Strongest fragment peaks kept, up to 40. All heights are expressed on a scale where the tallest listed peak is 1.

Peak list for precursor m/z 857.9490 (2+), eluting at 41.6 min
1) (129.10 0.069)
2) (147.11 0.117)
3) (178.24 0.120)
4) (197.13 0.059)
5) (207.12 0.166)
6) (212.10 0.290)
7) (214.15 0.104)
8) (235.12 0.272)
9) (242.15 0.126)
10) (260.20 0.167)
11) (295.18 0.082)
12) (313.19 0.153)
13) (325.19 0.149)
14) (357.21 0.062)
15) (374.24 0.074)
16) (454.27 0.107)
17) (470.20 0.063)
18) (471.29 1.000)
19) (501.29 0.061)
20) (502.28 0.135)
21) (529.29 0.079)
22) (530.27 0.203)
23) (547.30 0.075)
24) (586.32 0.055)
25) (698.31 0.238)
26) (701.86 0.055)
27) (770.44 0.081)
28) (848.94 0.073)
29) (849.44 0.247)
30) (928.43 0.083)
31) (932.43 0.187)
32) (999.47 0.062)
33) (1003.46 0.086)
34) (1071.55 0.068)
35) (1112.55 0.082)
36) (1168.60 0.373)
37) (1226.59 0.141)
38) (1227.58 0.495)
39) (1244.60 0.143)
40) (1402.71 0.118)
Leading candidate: QLAPHPWDALDPNLK
Confidence: secure, 99%
Modifications: none | Formula: C79H119N21O22 | Theoretical neutral mass: 1713.8839 Da | Precursor neutral mass: 1713.883 Da
Peak assignments: 129.10 = y1-H2O, 147.11 = y1, 207.12 = internal-PH-CO, 212.10 = internal-PN, 214.15 = a2, 235.12 = internal-PH, 242.15 = b2, 260.20 = y2, 295.18 = b3-H2O, 313.19 = b3, 325.19 = internal-PNL, 357.21 = y3-NH3, 374.24 = y3, 454.27 = y4-NH3, 470.20 = internal-PWDA, 471.29 = y4, 529.29 = b5-H2O, 530.27 = b5-NH3, 547.30 = b5, 586.32 = y5, 698.31 = internal-PWDALD, 701.86 = y12²⁺, 770.44 = y7, 848.94 = precursor-H2O²⁺, 849.44 = precursor-NH3²⁺, 928.43 = b8-NH3, 999.47 = b9-NH3, 1071.55 = y9, 1112.55 = b10-NH3, 1168.60 = y10, 1226.59 = b11-H2O, 1227.58 = b11-NH3, 1244.60 = b11, 1402.71 = y12

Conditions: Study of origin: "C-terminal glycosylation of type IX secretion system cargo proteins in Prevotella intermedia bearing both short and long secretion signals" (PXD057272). The biological material was derived from Prevotella intermedia ATCC 25611 = DSM 20706. The sample: strain: ATCC 25611; medium: brain-heart infusion and tryptic soy broth with hemin, vitamin K and cysteine; time: 24 h growth. Protein cleavage by trypsin. The instrument in this experiment was Orbitrap Fusion Lumos.